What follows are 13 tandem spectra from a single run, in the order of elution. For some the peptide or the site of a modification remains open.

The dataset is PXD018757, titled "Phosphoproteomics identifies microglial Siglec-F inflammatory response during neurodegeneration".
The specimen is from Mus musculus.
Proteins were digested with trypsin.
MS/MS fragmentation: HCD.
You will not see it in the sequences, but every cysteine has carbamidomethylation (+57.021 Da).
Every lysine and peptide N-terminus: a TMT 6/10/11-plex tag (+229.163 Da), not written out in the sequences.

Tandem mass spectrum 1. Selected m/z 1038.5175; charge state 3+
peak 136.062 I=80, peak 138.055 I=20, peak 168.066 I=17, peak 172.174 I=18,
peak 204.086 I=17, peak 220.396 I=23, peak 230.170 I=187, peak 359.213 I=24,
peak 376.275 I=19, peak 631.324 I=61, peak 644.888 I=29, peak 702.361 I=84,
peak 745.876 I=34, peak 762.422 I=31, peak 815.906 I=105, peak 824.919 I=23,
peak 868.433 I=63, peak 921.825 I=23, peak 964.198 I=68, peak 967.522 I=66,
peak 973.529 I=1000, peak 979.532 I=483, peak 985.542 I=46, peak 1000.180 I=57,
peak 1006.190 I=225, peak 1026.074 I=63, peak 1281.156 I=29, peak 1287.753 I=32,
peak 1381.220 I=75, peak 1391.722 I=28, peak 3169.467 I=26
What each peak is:
mz,ion
230.170,whole tag
702.361,b5
868.433,b7-98
631.324,b4
745.876,b13-98^2+
1287.753,y7
762.422,y4
359.213,b1
376.275,y1
Matches:
#1 ENSAAPS[Phospho]PGRPQSAS[Phospho]PAKEEQK: 0.75
#2 ENSAAPSPGRPQS[Phospho]AS[Phospho]PAKEEQK: 0.10
Precursor neutral mass: 3112.531 Da

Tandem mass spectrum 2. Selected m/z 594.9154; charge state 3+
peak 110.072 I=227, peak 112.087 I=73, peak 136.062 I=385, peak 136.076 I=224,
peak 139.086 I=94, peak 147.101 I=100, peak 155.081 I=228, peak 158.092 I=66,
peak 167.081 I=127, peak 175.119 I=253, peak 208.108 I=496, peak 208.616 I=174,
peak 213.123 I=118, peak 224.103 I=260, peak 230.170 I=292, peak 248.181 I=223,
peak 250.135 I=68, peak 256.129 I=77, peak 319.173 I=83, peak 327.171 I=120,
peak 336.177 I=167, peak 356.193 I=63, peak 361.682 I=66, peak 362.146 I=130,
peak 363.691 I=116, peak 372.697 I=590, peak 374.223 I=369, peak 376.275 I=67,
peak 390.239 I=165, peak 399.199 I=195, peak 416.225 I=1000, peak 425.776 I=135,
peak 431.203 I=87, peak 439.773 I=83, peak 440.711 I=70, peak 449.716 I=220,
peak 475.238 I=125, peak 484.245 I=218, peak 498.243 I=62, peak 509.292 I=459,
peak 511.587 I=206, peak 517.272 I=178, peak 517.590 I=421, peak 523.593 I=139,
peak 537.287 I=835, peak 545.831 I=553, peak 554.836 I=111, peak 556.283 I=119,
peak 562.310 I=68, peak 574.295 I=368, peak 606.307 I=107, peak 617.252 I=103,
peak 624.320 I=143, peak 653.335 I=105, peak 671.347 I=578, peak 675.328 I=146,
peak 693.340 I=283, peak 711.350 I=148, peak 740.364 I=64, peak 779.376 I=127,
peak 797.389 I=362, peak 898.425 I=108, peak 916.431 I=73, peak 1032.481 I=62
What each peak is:
mz,ion
416.225,y4
537.287,b3
671.347,y7
509.292,a3
374.223,b2
574.295,y6
797.389,y9-98
230.170,whole tag
693.340,b5-98
175.119,y1
155.081,PG internal
136.076,imm. Y
399.199,y4-17
517.272,y5
208.616,y4^2+
336.177,y7^2+
624.320,b4
327.171,y7-18^2+
556.283,y6-18
606.307,b4-18
653.335,y7-18
319.173,y3
256.129,PGT internal
112.087,imm. R-17
250.135,y5-18^2+
158.092,y1-17
740.364,y8-98
Matches:
#1 SGYSS[Phospho]PGS[Phospho]PGTPGSR: 0.98
Elemental formula: C65[13C]4H110N19[15N]O31P2
Calculated mass: 1781.7226 Da
Error: +1.0 ppm
Intensity explained: 52%
Cleavages seen: 9 of 14
Precursor neutral mass: 1781.724 Da
Stretches of unproven order: S1-G2, S5-S8, G13-S14

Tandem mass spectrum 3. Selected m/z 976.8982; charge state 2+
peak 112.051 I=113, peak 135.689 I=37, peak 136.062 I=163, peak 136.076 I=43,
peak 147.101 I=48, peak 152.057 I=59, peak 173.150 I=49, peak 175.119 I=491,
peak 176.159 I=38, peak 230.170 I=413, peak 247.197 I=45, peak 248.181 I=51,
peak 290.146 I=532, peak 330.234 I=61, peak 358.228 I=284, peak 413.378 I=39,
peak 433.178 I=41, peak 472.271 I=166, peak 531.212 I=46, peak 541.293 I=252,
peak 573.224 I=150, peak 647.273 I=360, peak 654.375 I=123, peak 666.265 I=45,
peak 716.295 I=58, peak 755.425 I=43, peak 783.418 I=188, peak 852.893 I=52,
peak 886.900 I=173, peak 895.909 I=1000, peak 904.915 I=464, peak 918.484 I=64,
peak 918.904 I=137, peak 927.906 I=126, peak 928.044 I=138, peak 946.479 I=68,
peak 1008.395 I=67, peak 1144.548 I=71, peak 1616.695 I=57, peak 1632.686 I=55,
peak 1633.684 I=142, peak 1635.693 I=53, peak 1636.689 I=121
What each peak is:
mz,ion
290.146,y2
175.119,y1
230.170,whole tag
647.273,y5
358.228,b1
541.293,b3-98
783.418,b5-98
472.271,b2
927.906,precursor-98^2+
654.375,b4-98
946.479,b6-98
1008.395,y8-64
330.234,a1
136.076,imm. Y
Matches:
#1 QNS[Phospho]LEYM[Oxidation]DQNDDR: 0.99
Elemental formula: C72[13C]4H119N21[15N]O34PS
Calculated mass: 1951.7822 Da
Error: -0.2 ppm
Intensity explained: 47%
Cleavages seen: 5 of 12
Precursor neutral mass: 1951.782 Da
Stretches of unproven order: S3-D8, Q9-D11

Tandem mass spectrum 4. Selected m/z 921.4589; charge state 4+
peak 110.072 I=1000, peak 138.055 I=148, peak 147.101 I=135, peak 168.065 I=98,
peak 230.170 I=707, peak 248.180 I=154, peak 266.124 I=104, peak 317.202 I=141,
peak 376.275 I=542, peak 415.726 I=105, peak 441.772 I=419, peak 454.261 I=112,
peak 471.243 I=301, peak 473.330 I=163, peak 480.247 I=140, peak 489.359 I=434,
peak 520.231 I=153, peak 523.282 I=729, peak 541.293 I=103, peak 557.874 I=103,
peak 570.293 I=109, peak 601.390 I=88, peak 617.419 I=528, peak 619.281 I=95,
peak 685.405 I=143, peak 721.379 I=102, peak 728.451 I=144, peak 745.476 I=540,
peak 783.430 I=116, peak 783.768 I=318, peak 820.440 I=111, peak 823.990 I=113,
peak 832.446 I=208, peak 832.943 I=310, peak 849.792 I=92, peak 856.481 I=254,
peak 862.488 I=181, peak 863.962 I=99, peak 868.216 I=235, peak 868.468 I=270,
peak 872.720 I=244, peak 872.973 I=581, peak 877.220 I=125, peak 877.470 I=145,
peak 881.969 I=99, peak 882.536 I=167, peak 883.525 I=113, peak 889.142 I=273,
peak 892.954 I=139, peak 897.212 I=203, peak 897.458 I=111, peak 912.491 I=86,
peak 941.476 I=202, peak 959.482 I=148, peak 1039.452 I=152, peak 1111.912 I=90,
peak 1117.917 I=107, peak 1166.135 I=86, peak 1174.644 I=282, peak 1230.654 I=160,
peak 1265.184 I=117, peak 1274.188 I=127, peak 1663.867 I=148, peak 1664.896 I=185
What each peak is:
mz,ion
110.072,imm. H
523.282,b3-18
230.170,whole tag
376.275,y1
745.476,y4
617.419,y3
489.359,y2
441.772,y5^2+
783.768,y16^3+ isotope
832.943,y12^2+ isotope
1174.644,y16^2+
832.446,y12^2+
882.536,y5
520.231,b7-18^2+
1039.452,b7-18
959.482,b7-98
728.451,y4-17
685.405,PETK internal
317.202,b1
480.247,b7-98^2+
783.430,y16^3+
454.261,b2
266.124,HQ internal
541.293,b3
721.379,b5-98
619.281,b9-98^2+
1166.135,y16-17^2+
Matches:
#1 SHSPT[Phospho]HTPT[Phospho]PETKPPTEDELHQQIK: 0.25
#2 SHSPT[Phospho]HT[Phospho]PTPETKPPTEDELHQQIK: 0.20
#3 SHS[Phospho]PTHTPT[Phospho]PETKPPTEDELHQQIK: 0.20
#4 SHSPTHT[Phospho]PT[Phospho]PETKPPTEDELHQQIK: 0.15
Precursor neutral mass: 3681.806 Da

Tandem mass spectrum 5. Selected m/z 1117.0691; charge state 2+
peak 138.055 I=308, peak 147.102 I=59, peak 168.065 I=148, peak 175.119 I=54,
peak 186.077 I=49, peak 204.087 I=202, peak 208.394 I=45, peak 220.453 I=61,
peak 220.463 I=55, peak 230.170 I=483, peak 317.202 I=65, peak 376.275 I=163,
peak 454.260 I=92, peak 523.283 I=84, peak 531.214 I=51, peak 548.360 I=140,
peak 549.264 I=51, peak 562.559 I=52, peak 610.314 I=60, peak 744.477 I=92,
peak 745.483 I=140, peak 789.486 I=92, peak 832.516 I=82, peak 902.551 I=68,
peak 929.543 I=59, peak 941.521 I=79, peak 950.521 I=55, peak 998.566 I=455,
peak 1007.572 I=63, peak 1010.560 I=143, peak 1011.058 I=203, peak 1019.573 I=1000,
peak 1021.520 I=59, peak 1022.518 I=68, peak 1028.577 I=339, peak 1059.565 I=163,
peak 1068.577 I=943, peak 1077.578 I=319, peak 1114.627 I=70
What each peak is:
mz,ion
230.170,whole tag
376.275,y1
548.360,y3
454.260,b2
744.477,y5
523.283,b3-18
1114.627,y9
1022.518,b8-98 isotope
902.551,y7
317.202,b1
610.314,b4-98
1021.520,b8-98
Matches:
#1 SHSS[Phospho]PSLNPDASPVTAK: 0.50
#2 SHS[Phospho]SPSLNPDASPVTAK: 0.35
#3 SHSSPS[Phospho]LNPDASPVTAK: 0.05
Precursor neutral mass: 2232.124 Da

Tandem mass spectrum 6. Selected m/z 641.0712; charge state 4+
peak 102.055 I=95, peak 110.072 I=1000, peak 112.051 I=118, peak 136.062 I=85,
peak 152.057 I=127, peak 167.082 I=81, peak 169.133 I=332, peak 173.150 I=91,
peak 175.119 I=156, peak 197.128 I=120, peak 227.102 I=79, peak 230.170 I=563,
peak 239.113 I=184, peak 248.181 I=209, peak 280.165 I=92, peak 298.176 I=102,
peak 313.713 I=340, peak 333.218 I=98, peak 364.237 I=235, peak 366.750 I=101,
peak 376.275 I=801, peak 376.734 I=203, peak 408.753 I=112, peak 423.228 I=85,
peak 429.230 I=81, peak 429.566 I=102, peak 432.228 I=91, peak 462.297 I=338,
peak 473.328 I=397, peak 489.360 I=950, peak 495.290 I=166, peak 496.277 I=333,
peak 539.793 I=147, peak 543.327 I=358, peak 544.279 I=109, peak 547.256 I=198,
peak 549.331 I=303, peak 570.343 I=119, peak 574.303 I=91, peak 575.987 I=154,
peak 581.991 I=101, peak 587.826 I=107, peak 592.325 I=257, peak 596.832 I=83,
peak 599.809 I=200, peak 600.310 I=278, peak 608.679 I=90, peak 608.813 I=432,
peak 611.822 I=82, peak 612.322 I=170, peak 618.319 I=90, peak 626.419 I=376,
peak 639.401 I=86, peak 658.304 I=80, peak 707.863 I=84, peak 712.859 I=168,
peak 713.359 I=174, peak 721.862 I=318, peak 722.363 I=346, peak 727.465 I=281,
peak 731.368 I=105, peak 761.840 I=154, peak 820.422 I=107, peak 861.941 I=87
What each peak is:
mz,ion
110.072,imm. H
489.360,y2
376.275,y1
230.170,whole tag
626.419,y3
313.713,y3^2+
462.297,y6^2+
496.277,b5^2+
727.465,y4
364.237,y4^2+
547.256,b3
539.793,b6^2+
298.176,PVT internal
102.055,imm. E
280.165,PVT-18 internal
432.228,b2
574.303,b7-98^2+
Matches:
#1 SDDSKSS[Phospho]S[Phospho]PEPVTHLK: 0.85
#2 SDDSKS[Phospho]SS[Phospho]PEPVTHLK: 0.10
Elemental formula: C95[13C]12H178N23[15N]3O41P2
Calculated mass: 2560.2432 Da
Error: +4.9 ppm
Intensity explained: 44%
Cleavages seen: 9 of 15
Precursor neutral mass: 2560.256 Da
Stretches of unproven order: S1-D2, S4-K5, S7-E10, P11-V12

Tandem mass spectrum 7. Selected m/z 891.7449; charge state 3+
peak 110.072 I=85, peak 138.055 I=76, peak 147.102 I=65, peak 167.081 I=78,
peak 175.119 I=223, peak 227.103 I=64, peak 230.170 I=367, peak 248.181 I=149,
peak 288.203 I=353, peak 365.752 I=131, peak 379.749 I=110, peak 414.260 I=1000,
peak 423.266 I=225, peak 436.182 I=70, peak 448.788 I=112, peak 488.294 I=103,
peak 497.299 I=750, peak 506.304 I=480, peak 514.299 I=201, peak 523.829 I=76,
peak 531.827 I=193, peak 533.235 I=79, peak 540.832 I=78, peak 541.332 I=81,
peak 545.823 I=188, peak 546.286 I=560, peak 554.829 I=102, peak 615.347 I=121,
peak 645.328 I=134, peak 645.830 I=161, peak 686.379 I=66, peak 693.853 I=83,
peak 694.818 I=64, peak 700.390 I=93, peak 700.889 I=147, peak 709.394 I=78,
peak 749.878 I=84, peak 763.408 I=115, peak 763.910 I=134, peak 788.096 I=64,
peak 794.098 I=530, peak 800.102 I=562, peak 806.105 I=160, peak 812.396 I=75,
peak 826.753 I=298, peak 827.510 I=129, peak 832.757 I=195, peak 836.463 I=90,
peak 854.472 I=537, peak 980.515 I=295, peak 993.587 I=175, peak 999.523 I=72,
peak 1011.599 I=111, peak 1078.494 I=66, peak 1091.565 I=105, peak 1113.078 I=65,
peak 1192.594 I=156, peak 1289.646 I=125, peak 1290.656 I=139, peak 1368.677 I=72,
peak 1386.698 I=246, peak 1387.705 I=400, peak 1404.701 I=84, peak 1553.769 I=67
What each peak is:
mz,ion
546.286,b6^2+
230.170,whole tag
175.119,y1
1192.594,b7
1091.565,b6
110.072,imm. H
Matches:
#1 YY[Phospho]LRVSTVTTHS[Phospho]SDSEVPSR: 0.10
#2 YYLRVS[Phospho]TVTTHS[Phospho]SDSEVPSR: 0.05
#3 YY[Phospho]LRVSTVTTHSS[Phospho]DSEVPSR: 0.05
#4 YYLRVS[Phospho]TVTT[Phospho]HSSDSEVPSR: 0.05
Precursor neutral mass: 2672.213 Da

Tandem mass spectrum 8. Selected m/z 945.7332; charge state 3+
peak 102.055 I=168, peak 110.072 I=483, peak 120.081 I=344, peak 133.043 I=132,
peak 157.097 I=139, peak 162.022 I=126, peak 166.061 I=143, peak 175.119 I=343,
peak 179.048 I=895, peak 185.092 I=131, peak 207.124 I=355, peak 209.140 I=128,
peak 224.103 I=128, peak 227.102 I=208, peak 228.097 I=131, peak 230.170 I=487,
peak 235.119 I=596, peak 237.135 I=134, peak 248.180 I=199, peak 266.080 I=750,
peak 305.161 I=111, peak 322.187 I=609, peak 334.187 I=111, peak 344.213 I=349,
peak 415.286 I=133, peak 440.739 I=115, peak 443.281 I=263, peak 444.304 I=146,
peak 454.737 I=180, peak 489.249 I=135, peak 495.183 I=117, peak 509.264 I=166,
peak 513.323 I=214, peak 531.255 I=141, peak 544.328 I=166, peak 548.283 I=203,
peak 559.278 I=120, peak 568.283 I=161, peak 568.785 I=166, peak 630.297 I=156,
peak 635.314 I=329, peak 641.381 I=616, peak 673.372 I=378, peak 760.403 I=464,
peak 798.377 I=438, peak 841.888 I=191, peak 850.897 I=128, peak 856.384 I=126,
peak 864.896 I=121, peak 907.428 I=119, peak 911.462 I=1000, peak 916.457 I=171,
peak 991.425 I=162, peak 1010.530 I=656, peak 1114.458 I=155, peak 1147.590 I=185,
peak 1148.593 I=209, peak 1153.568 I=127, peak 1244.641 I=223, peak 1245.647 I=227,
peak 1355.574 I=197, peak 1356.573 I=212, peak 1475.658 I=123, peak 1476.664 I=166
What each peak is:
mz,ion
179.048,y1
266.080,y2
641.381,b4-98
230.170,whole tag
110.072,imm. H
513.323,b3-98
1356.573,y13 isotope
1355.574,y13
102.055,imm. E
1114.458,y10
444.304,b2
133.043,imm. C(cam)
Matches:
#1 TLS[Phospho]QS[Phospho]SESGTLPSGPPGHTMEVSC: 0.40
#2 TLS[Phospho]QSS[Phospho]ESGTLPSGPPGHTMEVSC: 0.20
#3 TLSQS[Phospho]S[Phospho]ESGTLPSGPPGHTMEVSC: 0.10
#4 TLS[Phospho]QSSES[Phospho]GTLPSGPPGHTMEVSC: 0.05
Precursor neutral mass: 2834.178 Da

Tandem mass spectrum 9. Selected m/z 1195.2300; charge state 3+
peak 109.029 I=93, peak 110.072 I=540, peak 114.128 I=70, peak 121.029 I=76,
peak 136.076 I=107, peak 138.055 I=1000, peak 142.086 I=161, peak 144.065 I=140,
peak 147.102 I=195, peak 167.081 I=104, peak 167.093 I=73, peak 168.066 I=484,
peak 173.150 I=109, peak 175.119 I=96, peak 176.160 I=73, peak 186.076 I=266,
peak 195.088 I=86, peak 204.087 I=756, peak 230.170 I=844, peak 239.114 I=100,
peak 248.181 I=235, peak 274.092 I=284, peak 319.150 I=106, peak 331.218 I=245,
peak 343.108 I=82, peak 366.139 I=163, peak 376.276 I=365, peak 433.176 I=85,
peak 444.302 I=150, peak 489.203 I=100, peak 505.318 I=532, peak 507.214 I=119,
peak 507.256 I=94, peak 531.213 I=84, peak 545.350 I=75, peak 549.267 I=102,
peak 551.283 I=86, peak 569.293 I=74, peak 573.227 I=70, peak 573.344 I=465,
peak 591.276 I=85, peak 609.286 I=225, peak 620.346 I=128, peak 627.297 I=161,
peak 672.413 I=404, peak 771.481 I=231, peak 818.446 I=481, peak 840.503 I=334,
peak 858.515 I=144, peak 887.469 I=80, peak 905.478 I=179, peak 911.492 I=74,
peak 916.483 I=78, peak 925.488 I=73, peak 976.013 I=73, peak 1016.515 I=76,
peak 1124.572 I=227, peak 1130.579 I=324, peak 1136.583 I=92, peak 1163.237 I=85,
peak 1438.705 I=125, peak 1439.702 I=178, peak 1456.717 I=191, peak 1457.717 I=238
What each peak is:
mz,ion
230.170,whole tag
110.072,imm. H
505.318,y2
818.446,y5
573.344,b3
672.413,b4
376.276,y1
840.503,b6-18
331.218,b1
1457.717,y10 isotope
771.481,b5
1456.717,y10
905.478,y6
1439.702,y10-17
444.302,b2
858.515,b6
620.346,y3
1438.705,y10-18
136.076,imm. Y
887.469,y6-18
1016.515,y7-17
545.350,a3
Matches:
#1 TLEVVSPS[Phospho]QSVTGSAGHT[Phospho]PYYQSPTDEK: 0.25
#2 TLEVVSPS[Phospho]QS[Phospho]VTGSAGHTPYYQSPTDEK: 0.10
#3 TLEVVSPSQS[Phospho]VTGSAGHT[Phospho]PYYQSPTDEK: 0.10
#4 TLEVVSPS[Phospho]QSVTGS[Phospho]AGHTPYYQSPTDEK: 0.10
Precursor neutral mass: 3582.668 Da

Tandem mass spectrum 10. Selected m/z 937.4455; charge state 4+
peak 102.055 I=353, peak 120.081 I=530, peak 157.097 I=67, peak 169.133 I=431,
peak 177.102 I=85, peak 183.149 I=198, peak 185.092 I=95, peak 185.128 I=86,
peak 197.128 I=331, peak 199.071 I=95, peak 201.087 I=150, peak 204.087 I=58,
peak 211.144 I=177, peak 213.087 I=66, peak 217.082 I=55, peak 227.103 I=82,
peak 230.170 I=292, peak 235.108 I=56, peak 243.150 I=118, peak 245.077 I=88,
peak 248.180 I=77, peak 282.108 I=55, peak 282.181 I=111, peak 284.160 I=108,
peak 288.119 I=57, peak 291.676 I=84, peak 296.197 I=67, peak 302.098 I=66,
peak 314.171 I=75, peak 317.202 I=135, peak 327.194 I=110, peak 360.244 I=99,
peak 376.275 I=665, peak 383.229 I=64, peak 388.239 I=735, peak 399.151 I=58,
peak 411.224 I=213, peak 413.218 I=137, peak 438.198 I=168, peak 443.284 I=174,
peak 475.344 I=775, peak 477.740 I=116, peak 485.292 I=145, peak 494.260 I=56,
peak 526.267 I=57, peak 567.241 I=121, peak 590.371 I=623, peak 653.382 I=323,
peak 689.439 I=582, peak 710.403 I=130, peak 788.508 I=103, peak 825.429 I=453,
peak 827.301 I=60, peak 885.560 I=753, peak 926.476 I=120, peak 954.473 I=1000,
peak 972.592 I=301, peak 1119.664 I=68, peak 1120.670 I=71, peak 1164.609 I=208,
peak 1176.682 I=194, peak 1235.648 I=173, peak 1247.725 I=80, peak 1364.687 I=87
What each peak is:
mz,ion
954.473,b8
475.344,y2
885.560,y6
388.239,b2
376.275,y1
590.371,y3
689.439,y4
120.081,imm. F
825.429,b7
169.133,PV-28 internal
102.055,imm. E
197.128,PV internal
653.382,b5
972.592,y7
230.170,whole tag
411.224,EPLA internal
1164.609,b10
183.149,PL-28 internal
1176.682,y9
211.144,PL internal
443.284,y6^2+
1235.648,b11
438.198,PPAGD internal
201.087,AE internal
485.292,b3
317.202,b1
710.403,b6
567.241,PPAGDE internal
926.476,a8
282.181,PLA internal
284.160,SPV internal
788.508,y5
360.244,a2
185.092,SP internal
245.077,DE internal
1364.687,b12
185.128,LA internal
227.103,EP internal
1247.725,y10
314.171,LAE internal
1120.670,y8 isotope
1119.664,y8
157.097,SP-28 internal
296.197,PVV internal
302.098,GDE internal
383.229,SPVV internal
399.151,GDEP internal
235.108,FS internal
217.082,DE-28 internal
Matches:
#1 SAPPAGDEPLAETES[Phospho]ES[Phospho]EAELAGFSPVVDVK: 0.45
#2 SAPPAGDEPLAET[Phospho]ES[Phospho]ESEAELAGFSPVVDVK: 0.25
#3 SAPPAGDEPLAET[Phospho]ESES[Phospho]EAELAGFSPVVDVK: 0.25
Precursor neutral mass: 3745.753 Da

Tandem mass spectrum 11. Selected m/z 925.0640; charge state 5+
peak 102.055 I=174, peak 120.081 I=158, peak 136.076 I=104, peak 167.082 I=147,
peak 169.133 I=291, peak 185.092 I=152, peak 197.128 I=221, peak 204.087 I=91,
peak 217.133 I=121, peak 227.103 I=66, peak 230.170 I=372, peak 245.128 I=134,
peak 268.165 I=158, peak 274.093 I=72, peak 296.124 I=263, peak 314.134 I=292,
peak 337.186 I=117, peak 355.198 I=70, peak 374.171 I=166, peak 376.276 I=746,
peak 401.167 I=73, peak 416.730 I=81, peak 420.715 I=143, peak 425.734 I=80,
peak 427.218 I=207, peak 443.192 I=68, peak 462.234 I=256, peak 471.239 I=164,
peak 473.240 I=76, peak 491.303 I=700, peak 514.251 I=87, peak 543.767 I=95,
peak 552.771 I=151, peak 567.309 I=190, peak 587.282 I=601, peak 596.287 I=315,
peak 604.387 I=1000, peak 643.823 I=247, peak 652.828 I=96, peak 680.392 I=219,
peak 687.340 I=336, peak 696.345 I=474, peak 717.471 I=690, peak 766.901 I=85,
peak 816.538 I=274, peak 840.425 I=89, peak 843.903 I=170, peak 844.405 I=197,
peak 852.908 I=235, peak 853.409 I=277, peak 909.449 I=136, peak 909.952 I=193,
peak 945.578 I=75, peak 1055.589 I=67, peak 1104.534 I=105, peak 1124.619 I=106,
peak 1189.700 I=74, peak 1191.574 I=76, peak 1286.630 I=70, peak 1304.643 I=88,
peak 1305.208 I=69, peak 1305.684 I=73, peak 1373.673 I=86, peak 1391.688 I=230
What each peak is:
mz,ion
604.387,y3
376.276,y1
491.303,y2
717.471,y4
587.282,b8-18^2+
696.345,b10^2+
230.170,whole tag
687.340,b10-18^2+
596.287,b8^2+
314.134,PSE internal
169.133,PV-28 internal
853.409,b13^2+ isotope
816.538,y5
296.124,PSE-18 internal
462.234,b6-18^2+
643.823,b9-18^2+
852.908,b13^2+
1391.688,b10
197.128,PV internal
680.392,b4
427.218,PSEL internal
844.405,b13-18^2+ isotope
909.952,b14^2+ isotope
567.309,b3
102.055,imm. E
843.903,b13-18^2+
374.171,PFE internal
471.239,b6^2+
120.081,imm. F
268.165,PVA internal
185.092,SP internal
552.771,b7^2+
167.082,SP-18 internal
420.715,b5^2+
909.449,b14^2+
245.128,PF internal
217.133,PF-28 internal
1104.534,b7
136.076,imm. Y
652.828,b9^2+
543.767,b7-18^2+
840.425,b5
1304.643,b9
1373.673,b10-18
1191.574,b8
473.240,PFEV internal
945.578,y6
1189.700,y8
401.167,SPSE internal
1286.630,b9-18
355.198,PVAS internal
227.103,PE internal
Matches:
#1 AEHICTYSLSPSELPVASVEKDS[Phospho]PES[Phospho]PFEVIIDK: 0.60
#2 AEHICTYSLSPSELPVAS[Phospho]VEKDS[Phospho]PESPFEVIIDK: 0.20
#3 AEHICTYSLSPSELPVAS[Phospho]VEKDSPES[Phospho]PFEVIIDK: 0.15
Precursor neutral mass: 4620.284 Da

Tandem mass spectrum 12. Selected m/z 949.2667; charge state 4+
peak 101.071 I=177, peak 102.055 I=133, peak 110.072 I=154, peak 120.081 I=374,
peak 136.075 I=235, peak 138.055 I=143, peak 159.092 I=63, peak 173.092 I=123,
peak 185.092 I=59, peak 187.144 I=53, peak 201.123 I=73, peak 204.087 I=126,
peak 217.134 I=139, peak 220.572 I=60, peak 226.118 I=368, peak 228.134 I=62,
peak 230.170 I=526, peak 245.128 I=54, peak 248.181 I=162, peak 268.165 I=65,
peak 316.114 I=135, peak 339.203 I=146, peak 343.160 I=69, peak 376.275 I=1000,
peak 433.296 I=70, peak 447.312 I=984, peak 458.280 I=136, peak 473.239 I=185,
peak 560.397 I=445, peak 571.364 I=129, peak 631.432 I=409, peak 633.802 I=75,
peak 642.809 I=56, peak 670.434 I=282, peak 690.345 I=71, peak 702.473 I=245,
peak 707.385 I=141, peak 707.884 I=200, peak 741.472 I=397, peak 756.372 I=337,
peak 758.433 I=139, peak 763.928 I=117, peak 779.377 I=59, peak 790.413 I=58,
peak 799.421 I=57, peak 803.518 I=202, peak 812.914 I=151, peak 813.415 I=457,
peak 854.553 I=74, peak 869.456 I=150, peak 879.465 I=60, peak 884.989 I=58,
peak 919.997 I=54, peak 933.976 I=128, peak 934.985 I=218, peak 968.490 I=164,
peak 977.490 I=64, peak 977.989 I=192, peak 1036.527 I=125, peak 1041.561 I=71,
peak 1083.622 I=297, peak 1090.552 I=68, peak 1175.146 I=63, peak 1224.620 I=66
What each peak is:
mz,ion
376.275,y1
447.312,y2
230.170,whole tag
560.397,y3
631.432,y4
226.118,PQ internal
756.372,b12^2+
702.473,y5
803.518,y6
707.884,b12-98^2+ isotope
101.071,imm. Q
968.490,b16-18^2+
812.914,b13^2+
869.456,b14^2+
339.203,PQL internal
707.385,b12-98^2+
316.114,AED internal
102.055,imm. E
933.976,b15^2+
173.092,AT internal
763.928,b13-98^2+
633.802,b10-18^2+
201.123,LS internal
690.345,b11-18^2+
977.490,b16^2+
228.134,IN internal
185.092,SP internal
884.989,b15-98^2+
642.809,b10^2+
Matches:
#1 RLSNVSSSGS[Phospho]INLLESPQLATLAEDVTAALAK: 0.20
#2 RLS[Phospho]NVSSSGSINLLESPQLATLAEDVTAALAK: 0.20
#3 RLSNVSSS[Phospho]GSINLLESPQLATLAEDVTAALAK: 0.15
#4 RLSNVSS[Phospho]SGSINLLESPQLATLAEDVTAALAK: 0.15
Precursor neutral mass: 3793.038 Da

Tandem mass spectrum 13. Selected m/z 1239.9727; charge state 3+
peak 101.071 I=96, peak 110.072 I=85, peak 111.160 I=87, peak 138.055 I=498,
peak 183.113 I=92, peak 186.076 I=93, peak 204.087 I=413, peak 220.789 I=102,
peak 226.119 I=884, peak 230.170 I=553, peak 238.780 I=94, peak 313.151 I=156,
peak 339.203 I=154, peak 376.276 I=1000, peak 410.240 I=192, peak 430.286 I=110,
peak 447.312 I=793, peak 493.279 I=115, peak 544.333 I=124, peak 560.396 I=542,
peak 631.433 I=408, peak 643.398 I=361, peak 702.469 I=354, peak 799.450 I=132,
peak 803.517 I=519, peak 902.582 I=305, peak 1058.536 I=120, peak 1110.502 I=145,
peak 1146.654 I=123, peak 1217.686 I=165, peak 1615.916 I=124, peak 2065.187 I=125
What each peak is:
mz,ion
376.276,y1
226.119,PQ internal
447.312,y2
230.170,whole tag
560.396,y3
803.517,y6
631.433,y4
643.398,b4
702.469,y5
902.582,y7
410.240,PQLA internal
1217.686,y10
339.203,PQL internal
1110.502,b9-18
799.450,b6-98
544.333,b3
1146.654,y9
430.286,b2
101.071,imm. Q
Matches:
#1 LSNVSS[Phospho]SGSINLLES[Phospho]PQLATLAEDVTAALAK: 0.15
#2 LSNVSSS[Phospho]GSINLLES[Phospho]PQLATLAEDVTAALAK: 0.15
#3 LSNVS[Phospho]SSGSINLLES[Phospho]PQLATLAEDVTAALAK: 0.15
#4 LSNVSS[Phospho]SGS[Phospho]INLLESPQLATLAEDVTAALAK: 0.05
Precursor neutral mass: 3716.896 Da